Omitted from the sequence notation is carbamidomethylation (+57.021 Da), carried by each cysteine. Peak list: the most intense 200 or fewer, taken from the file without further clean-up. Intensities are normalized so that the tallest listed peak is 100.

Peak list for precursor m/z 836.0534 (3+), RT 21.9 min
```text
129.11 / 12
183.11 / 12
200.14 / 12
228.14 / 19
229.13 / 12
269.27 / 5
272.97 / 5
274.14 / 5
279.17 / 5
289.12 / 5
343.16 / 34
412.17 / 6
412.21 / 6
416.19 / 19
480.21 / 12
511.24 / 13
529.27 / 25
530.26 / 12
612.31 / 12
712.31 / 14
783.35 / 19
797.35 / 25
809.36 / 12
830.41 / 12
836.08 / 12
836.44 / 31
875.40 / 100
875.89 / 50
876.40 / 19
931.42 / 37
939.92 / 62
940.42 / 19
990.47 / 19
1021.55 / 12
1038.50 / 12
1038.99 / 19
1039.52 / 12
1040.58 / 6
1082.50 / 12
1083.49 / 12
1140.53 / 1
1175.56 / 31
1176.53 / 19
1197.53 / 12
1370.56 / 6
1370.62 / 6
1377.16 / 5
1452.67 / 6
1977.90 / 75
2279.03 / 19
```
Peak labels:
- 797.35: y6
- 1038.50: y8
- 1175.56: y9
- 783.35: y12^2+
- 875.40: y14^2+
- 939.92: y15^2+
- 1977.90: y16
- 1038.99: y17^2+
- 1082.50: y18^2+
- 2279.03: y19
- 228.14: b2
- 343.16: b3
- 529.27: b5
- 511.24: y8-17^2+
- 931.42: y15-17^2+
- 200.14: a2
- 712.31: internal PSNEFH
- 940.42: y15^2+ isotope
Proposed peptide: LNDSVVEPSNEFHQISNEYER, 99%
Modifications: none | Chemical formula: C107H160N30O40 | Bonds covered: 10 of 20 | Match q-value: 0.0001

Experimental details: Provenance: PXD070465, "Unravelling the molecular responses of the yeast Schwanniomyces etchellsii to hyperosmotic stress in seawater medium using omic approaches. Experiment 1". Experimental condition: organism: Schwanniomyces etchellsii; strain: CECT 11406; material: yeast cells. Proteolysis: trypsin. Instrument used: TripleTOF 6600+.